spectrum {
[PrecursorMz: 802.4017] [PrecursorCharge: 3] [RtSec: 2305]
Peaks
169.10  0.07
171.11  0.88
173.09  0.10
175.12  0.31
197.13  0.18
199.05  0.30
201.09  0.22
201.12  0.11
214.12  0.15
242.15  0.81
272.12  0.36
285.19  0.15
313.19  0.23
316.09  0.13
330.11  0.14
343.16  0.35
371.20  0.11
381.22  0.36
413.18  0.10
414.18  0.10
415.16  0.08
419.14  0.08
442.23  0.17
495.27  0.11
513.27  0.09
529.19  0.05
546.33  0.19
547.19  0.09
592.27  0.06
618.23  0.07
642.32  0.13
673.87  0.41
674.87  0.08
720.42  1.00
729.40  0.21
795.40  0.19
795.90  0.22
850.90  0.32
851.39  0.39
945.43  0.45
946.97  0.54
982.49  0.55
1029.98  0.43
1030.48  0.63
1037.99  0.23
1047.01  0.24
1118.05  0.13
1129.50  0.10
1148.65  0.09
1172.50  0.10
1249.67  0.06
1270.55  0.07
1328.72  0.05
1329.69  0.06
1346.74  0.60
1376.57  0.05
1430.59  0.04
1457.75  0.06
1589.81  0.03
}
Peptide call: VAAAEASTDDQPTDLSLPKNPHK (99%)
Modifications: none | Chemical formula: C102H165N29O38 | Theoretical neutral mass: 2404.1870 Da | Precursor error: -1.6 ppm | Explained intensity: 58% | Bond coverage: 10 of 22 | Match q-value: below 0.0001 | Taxon: Mus musculus | Measured neutral mass: 2404.183 Da | Order taken from the database: V1-A2, S7-Q11, P12-T13, D14-L17, P18-K19, P21-K23
Ion assignments:
381.22 y3 +PHK
495.27 y4 +N
720.42 y6 +PK
1148.65 y10
1346.74 y12 +PT
673.87 y12^2
946.97 y17^2
982.49 y18^2 +A
1047.01 y19^2 +E
1118.05 y21^2 +AA
171.11 b2 +VA
242.15 b3 +A
313.19 b4 +A
442.23 b5 +E
513.27 b6 +A
729.40 y13-17^2
285.19 a4
173.09 int(AE-28)
201.09 int(AE)
201.12 int(LS)
214.12 int(AAA)
272.12 int(AAE)
343.16 int(AAAE)
419.14 int(STDD)

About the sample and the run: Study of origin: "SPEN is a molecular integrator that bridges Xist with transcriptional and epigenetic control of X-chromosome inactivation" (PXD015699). This sample is of Mus musculus origin. Experimental condition: material: nuclear extract; extract: GFP-trap immunoprecipitate. Digestion protease: trypsin. The measurements used Q Exactive HF-X as the mass spectrometer and HCD for fragmentation.